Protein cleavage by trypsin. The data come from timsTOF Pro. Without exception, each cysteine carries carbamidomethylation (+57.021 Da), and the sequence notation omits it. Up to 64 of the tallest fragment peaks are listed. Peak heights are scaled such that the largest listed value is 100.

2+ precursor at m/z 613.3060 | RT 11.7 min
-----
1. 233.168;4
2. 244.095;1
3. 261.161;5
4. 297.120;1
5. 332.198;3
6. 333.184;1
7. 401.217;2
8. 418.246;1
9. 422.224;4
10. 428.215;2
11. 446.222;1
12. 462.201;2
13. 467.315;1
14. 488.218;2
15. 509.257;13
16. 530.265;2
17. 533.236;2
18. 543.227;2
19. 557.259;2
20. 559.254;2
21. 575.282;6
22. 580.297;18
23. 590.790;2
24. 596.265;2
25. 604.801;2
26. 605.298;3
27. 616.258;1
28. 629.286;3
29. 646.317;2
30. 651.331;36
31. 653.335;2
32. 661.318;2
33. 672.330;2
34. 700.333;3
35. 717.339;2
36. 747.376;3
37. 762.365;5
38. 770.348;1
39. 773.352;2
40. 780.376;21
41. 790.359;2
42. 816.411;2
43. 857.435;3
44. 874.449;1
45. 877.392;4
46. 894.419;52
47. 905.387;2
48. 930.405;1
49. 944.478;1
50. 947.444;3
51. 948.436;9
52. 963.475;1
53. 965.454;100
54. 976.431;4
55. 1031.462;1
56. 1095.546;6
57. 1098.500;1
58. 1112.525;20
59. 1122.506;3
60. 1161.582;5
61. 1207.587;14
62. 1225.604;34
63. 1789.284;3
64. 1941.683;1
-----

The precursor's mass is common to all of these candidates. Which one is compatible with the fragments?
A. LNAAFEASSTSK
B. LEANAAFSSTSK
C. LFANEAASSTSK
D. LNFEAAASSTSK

C.

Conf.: near certain
Peak labels:
965.454  y10+
894.419  y9+
651.331  y7+
1225.604  precursor+
780.376  y8+
1112.525  y11+
580.297  y6+
509.257  y5+
948.436  y10-NH3+
575.282  b5+
261.161  b2+
762.365  y8-H2O+
233.168  a2+
422.224  y4+
877.392  y9-NH3+
947.444  y10-H2O+
700.333  b7-NH3+
332.198  b3+
462.201  FANE internal
646.317  b6+
604.801  precursor-NH3++
244.095  NE internal